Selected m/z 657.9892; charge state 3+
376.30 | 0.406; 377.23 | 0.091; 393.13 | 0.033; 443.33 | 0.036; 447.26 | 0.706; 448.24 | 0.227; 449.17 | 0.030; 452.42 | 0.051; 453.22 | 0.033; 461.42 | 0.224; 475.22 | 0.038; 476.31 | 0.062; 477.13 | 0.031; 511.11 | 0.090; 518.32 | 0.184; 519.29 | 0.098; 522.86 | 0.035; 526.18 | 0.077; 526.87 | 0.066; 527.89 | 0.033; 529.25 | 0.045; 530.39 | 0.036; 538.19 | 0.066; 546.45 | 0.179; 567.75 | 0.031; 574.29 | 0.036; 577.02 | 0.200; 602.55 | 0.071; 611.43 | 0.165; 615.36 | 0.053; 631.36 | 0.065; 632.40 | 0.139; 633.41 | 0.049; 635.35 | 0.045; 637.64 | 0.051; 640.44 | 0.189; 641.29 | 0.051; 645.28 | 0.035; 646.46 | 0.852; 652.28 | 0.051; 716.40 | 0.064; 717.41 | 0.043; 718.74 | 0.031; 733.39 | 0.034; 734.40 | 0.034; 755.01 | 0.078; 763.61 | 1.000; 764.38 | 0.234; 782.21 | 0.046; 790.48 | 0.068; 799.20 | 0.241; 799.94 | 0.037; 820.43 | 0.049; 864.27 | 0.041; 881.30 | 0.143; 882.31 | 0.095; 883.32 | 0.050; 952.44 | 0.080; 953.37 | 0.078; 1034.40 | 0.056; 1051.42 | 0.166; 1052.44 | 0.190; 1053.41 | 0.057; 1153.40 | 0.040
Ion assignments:
376.30 → y1
377.23 → y1 iso1
447.26 → y2
448.24 → y2 iso1
461.42 → y7++
511.11 → y8++
518.32 → y3
526.18 → b9++
546.45 → y9++
577.02 → b10++
611.43 → b11-H2O++
615.36 → y4-NH3
632.40 → y4
633.41 → y4 iso1
716.40 → y5-NH3
733.39 → y5
763.61 → b14++
782.21 → b6
799.20 → b15++
820.43 → y6
864.27 → b7-NH3
881.30 → b7
882.31 → b7 iso1
952.44 → b8
1034.40 → b9-NH3
1051.42 → b9
Assignment: M[+15.9949]DENEFVAVTSTNAAK[+229.1629]
Assignment confidence: 0.99
Could also be: n/a
Elemental formula: C80[13C]4H135N20[15N]O31S
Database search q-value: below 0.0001
Protein match: Dihydropyrimidinase-related protein 4 (DPYSL4, O14531)
Residues: 375-390
Species: Homo sapiens
Precursor neutral mass: 1970.946 Da
Order not fixed by the main ion series: M1-F6

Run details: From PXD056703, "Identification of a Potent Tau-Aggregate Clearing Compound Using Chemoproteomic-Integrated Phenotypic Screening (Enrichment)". Material from Homo sapiens was analysed. Sample details: strain: SH-SY5Y; material: cell lysate; extract: streptavidin enrichment of probe-labelled proteins. The sample was digested using trypsin. The measurements used Orbitrap Fusion Lumos as the mass spectrometer and CID for fragmentation. Fragment tolerance: 0.5 m/z.